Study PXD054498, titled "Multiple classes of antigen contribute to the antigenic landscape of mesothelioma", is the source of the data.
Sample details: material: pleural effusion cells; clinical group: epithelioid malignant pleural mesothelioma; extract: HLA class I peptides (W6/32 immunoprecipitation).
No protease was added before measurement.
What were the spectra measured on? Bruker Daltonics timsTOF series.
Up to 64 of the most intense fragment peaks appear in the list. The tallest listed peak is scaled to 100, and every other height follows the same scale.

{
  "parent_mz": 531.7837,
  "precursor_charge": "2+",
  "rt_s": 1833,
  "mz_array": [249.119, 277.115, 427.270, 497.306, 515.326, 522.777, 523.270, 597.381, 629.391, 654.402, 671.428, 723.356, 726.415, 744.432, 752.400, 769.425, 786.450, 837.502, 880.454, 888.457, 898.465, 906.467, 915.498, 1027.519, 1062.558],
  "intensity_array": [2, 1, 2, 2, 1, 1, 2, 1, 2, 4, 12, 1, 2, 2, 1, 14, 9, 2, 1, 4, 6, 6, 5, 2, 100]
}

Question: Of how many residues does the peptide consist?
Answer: Length: 9 residues.

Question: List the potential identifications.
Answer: FEDGGIIRR
Est. probability: 99%

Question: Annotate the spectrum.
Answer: 671.43 = y_6+, 786.45 = y_7+, 915.50 = y_8+, 277.12 = b_2+, 888.46 = b_8+, 427.27 = y_3-NH3+, 597.38 = y_5-NH3+, 654.40 = y_6-NH3+, 769.43 = y_7-NH3+, 898.47 = y_8-NH3+, 249.12 = a_2+, 522.78 = prec-H2O++, 523.27 = prec-NH3++, 1062.56 = prec+

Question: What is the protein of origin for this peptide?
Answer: Peptidyl-prolyl cis-trans isomerase FKBP5 (FKBP5, Q13451), residues 143 to 151.